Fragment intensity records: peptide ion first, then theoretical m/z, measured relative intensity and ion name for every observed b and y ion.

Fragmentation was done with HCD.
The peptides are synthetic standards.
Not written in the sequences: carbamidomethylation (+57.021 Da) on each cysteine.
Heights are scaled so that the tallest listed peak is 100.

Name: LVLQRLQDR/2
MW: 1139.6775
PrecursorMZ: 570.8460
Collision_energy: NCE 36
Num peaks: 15
175.119 100 y1+
213.160 50 b2+
290.146 7 y2+
326.244 5 b3+
344.198 4 y5++
408.228 5 y6++
418.204 8 y3+
464.770 14 y7++
514.304 9 y8++
531.289 26 y4+
610.404 10 b5+
723.488 2 b6+
851.546 7 b7+
928.532 1 y7+
966.573 70 b8+

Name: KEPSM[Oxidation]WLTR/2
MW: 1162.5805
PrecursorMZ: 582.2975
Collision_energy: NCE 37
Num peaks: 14
175.119 37 y1+
258.145 25 b2+
276.167 20 y2+
355.198 1 b3+
361.686 2 y5++
389.251 22 y3+
444.718 4 b7++
453.729 54 y7++
575.330 47 y4+
722.365 18 y5+
809.397 46 y6+
888.428 6 b7+
906.450 100 y7+
1035.493 11 y8+

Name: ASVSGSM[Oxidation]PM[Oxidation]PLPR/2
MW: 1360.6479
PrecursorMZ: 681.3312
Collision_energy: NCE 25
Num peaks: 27
159.076 4 b2+
175.119 1 y1+
258.145 7 b3+
272.172 36 y2+
345.177 12 b4+
363.702 3 y6++
385.256 1 y3+
402.198 3 b5+
437.220 4 y7++
480.736 3 y8++
482.309 27 y4+
489.230 2 b6+
509.246 6 y9++
552.762 48 y10++
602.297 30 y11++
629.344 1 y5+
636.266 12 b7+
645.813 6 y12++
726.397 100 y6+
873.432 17 y7+
880.354 5 b9+
960.464 19 y8+
1017.486 39 y9+
1090.491 11 b11+
1104.518 47 y10+
1187.543 1 b12+
1203.586 2 y11+

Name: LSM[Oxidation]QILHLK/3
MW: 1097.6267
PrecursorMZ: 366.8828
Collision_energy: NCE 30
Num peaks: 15
147.113 57 y1+
199.132 7 y3++
201.123 17 b2+
255.674 2 y4++
260.197 71 y2+
348.159 3 b3+
397.256 100 y3+
449.763 19 y7++
476.217 29 b4+
493.279 28 y8++
510.340 92 y4+
589.301 7 b5+
623.424 68 y5+
751.482 77 y6+
839.444 2 b7+

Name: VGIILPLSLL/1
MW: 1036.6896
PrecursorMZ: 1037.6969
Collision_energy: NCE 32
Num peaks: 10
245.186 11 y2+
270.181 100 b3+
332.218 10 y3+
383.265 94 b4+
445.302 6 y4+
496.349 26 b5+
542.355 97 y5+
593.402 8 b6+
655.439 24 y6+
793.518 5 b8+

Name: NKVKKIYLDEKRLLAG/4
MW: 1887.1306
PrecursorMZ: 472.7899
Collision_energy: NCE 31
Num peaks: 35
147.076 26 y2+
200.139 9 b5+++
243.145 15 b2+
299.705 14 b5++
329.224 13 y6++
342.214 14 b3+
356.247 8 b6++
393.745 100 y7++
430.919 2 y11+++
437.779 7 b7++
451.259 9 y8++
470.309 5 b4+
473.617 21 y12+++
494.321 5 b8++
505.972 4 b12+++
507.801 22 y9++
516.315 11 y13+++
529.346 12 y5+
543.666 6 b13+++
549.338 25 y14+++
551.835 49 b9++
581.361 21 b14+++
589.332 59 y10++
592.036 18 y15+++
598.404 5 b5+
605.040 13 b15+++
616.356 5 b10++
645.874 30 y11++
657.441 4 y6+
709.922 17 y12++
773.969 8 y13++
786.483 6 y7+
901.510 10 y8+
1014.594 3 y9+
1177.658 3 y10+